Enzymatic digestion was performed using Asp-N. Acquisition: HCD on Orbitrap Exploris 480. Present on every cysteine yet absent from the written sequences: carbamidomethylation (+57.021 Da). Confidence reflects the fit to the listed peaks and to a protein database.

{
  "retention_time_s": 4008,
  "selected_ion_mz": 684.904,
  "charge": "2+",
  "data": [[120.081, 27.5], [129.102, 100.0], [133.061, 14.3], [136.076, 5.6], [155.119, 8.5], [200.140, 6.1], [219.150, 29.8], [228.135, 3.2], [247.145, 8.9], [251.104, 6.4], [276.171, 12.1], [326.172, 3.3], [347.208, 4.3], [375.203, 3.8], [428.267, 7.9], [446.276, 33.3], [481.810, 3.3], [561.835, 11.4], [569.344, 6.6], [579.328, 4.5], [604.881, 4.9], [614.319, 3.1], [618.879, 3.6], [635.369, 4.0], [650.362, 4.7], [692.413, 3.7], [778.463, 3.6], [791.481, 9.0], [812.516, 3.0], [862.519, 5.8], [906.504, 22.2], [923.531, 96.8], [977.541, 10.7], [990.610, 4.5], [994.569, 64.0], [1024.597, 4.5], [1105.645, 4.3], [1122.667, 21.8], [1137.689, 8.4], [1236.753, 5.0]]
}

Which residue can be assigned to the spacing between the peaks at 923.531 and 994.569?
The peaks are 71.038 apart, matching alanine (A) with residue mass 71.037.

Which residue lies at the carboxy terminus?
Residue: asparagine (N).

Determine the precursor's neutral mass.
From (m/z − 1.00728) × 2 we get 1367.793 Da.

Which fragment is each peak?
- immonium F, 120.081
- y1, 133.061
- internal KA, 200.140
- a2, 219.150
- b2, 247.145
- internal FK, 276.171
- internal PDL, 326.172
- internal FKA, 347.208
- b4-H2O, 428.267
- b4, 446.276
- y10²⁺, 561.835
- b10²⁺, 569.344
- internal PIRPD, 579.328
- b11²⁺, 618.879
- y11²⁺, 635.369
- internal PIRPDL, 692.413
- b7, 812.516
- y8-NH3, 906.504
- y8, 923.531
- y9-NH3, 977.541
- y9, 994.569
- b9, 1024.597
- y10-NH3, 1105.645
- y10, 1122.667
- b10, 1137.689
- b11, 1236.753

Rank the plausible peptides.
VFKAPIRPDLVN 0.99

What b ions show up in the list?
b2, b4, b7, b9, b10 and b11.

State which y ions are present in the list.
y1, y8, y9, y10 and y11.